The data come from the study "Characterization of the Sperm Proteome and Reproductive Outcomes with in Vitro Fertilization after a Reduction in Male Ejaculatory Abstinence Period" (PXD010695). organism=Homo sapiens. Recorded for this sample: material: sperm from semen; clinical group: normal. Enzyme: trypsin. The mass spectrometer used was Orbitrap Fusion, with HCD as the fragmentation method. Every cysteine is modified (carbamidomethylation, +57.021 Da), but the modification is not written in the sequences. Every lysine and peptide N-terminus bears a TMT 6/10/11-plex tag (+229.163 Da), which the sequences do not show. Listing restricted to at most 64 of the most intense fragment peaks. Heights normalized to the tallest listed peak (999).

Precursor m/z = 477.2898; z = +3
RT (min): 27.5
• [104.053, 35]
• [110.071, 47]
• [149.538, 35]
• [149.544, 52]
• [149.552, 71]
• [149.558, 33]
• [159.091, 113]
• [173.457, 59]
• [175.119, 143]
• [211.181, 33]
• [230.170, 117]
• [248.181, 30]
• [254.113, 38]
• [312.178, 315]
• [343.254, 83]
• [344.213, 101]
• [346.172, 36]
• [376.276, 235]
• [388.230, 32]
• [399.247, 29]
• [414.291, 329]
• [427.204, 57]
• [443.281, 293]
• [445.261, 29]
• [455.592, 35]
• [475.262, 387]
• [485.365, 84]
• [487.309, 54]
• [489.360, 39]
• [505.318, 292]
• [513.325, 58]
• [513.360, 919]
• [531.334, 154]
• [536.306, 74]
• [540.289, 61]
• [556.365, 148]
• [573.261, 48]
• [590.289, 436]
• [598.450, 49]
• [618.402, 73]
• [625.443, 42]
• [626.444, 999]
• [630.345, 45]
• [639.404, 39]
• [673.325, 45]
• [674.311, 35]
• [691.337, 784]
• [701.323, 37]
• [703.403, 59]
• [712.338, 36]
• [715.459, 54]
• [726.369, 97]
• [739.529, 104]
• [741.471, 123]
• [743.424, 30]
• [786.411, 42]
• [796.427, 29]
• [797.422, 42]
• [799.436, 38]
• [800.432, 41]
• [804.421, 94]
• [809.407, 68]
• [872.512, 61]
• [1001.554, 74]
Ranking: {"LAVLITN(deam)SNVR": "very high"}
Theoretical neutral mass: 1428.8503 Da
Intensity explained: 58%
Backbone bonds with an ion: 9 of 10
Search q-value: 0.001
Protein's organism: Homo sapiens
Precursor neutral mass: 1428.848 Da
Order not shown by the fragments: N9-V10
Identified fragments: 175.119: y1, 230.170: intact tag, 343.254: b1, 346.172: y6++, 388.230: y3, 414.291: b2, 475.262: y4, 485.365: a3, 513.360: b3, 573.261: y5-NH3, 590.289: y5, 598.450: a4, 626.444: b4, 673.325: y6-H2O, 674.311: y6-NH3, 691.337: y6, 739.529: b5, 786.411: y7-H2O, 804.421: y7